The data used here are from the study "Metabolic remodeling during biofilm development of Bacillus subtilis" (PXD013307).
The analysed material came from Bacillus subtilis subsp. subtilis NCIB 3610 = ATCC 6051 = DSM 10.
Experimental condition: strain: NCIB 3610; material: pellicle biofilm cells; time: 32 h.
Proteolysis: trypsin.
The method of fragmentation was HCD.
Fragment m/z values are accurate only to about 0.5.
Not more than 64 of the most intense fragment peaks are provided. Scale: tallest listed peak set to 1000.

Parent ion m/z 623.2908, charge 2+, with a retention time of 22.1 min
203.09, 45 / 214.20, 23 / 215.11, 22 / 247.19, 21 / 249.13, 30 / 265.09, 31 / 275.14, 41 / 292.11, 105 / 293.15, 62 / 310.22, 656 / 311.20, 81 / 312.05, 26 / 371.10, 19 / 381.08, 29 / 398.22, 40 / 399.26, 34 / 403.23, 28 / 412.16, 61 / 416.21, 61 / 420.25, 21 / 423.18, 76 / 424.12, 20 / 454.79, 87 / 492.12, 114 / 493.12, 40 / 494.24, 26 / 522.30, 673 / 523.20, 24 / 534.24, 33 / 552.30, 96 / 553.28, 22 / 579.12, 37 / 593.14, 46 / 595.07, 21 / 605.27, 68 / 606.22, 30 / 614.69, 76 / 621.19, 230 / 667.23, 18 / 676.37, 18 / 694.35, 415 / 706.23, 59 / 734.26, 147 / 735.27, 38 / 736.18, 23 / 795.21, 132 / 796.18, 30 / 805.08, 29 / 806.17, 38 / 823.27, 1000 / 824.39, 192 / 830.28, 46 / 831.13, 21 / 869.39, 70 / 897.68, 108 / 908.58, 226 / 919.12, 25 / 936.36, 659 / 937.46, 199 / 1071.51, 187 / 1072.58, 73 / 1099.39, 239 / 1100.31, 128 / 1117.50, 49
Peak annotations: 310.22 = y2; 423.18 = y3; 552.30 = y4; 830.28 = y6; 522.30 = y8++; 203.09 = b2; 416.21 = b4; 579.12 = b5; 694.35 = b6; 823.27 = b7; 936.36 = b8; 1099.39 = b9; 292.11 = y2-H2O; 534.24 = y4-H2O; 398.22 = b4-H2O; 676.37 = b6-H2O; 806.17 = b7-NH3; 795.21 = a7; 1071.51 = a9; 424.12 = y3 M+1; 553.28 = y4 M+1; 824.39 = b7 M+1; 831.13 = y6 M+1; 937.46 = b8 M+1; 1100.31 = b9 M+1
Top hit: SDGRYDEIYK [0.99]
Modifications: none
Monoisotopic mass: 1244.5673 Da
Precursor mass error: -0.2 ppm
Intensity explained: 70%